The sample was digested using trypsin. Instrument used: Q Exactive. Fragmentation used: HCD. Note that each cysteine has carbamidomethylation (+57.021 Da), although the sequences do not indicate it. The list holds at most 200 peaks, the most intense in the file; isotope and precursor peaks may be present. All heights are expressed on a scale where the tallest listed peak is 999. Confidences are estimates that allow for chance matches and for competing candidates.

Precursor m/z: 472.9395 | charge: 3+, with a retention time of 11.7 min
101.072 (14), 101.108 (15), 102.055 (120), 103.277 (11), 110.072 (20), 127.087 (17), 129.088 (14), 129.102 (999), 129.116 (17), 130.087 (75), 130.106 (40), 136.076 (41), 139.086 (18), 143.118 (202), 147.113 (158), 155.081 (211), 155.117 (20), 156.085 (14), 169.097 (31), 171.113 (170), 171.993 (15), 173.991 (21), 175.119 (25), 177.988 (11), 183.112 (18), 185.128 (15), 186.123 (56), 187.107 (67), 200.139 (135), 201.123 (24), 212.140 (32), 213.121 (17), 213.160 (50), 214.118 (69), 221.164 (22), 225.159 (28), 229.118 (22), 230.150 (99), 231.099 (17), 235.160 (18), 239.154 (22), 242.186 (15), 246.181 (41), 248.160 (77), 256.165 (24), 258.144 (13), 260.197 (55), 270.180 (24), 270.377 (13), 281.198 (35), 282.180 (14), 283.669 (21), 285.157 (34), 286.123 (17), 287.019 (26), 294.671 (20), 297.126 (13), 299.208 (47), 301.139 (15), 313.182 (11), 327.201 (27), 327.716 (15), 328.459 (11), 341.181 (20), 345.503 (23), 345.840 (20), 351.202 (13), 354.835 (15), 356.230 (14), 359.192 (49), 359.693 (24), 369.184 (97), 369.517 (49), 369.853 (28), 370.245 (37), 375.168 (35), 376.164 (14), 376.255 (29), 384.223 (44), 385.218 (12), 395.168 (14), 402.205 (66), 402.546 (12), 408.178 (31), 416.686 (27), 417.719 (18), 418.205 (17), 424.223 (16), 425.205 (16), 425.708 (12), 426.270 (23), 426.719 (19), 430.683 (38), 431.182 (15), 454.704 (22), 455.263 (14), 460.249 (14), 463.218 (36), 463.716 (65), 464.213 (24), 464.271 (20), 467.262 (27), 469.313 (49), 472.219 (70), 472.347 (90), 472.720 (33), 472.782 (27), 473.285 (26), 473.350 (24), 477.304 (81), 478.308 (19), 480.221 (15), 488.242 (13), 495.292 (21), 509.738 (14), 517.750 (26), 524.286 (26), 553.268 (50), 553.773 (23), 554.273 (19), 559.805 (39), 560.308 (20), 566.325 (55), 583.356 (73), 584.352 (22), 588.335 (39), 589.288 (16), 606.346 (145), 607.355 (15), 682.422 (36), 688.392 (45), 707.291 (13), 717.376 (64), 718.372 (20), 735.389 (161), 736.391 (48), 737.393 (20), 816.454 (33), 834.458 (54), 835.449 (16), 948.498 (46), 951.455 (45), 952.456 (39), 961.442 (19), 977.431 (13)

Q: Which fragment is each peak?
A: 147.113 y1, 248.160 y2, 376.255 y3, 477.304 y4, 239.154 y4^2+, 606.346 y5, 735.389 y6, 834.458 y7, 948.498 y8, 524.286 y9^2+, 559.805 y10^2+, 200.139 b2, 299.208 b3, 370.245 b4, 469.313 b5, 235.160 b5^2+, 583.356 b6, 682.422 b7, 129.102 y1-H2O, 130.087 y1-NH3, 230.150 y2-H2O, 588.335 y5-H2O, 294.671 y5-H2O^2+, 717.376 y6-H2O, 359.192 y6-H2O^2+, 816.454 y7-H2O, 183.112 b2-NH3, 281.198 b3-H2O, 282.180 b3-NH3, 566.325 b6-NH3, 283.669 b6-NH3^2+, 467.262 prec-NH3^3+, 270.180 internal VAV, 285.157 internal AVN, 384.223 internal VAVN, 101.108 imm(K), 102.055 imm(E), 130.106 y1-H2O 13C, 359.693 y6-H2O^2+ 13C, 478.308 y4 13C, 560.308 y10^2+ 13C, 736.391 y6 13C, 737.393 y6 13C2

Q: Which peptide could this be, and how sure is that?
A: AKVAVNVEETKTK (confidence 99%)

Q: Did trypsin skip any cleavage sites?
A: The count is 2, after K2 and K11.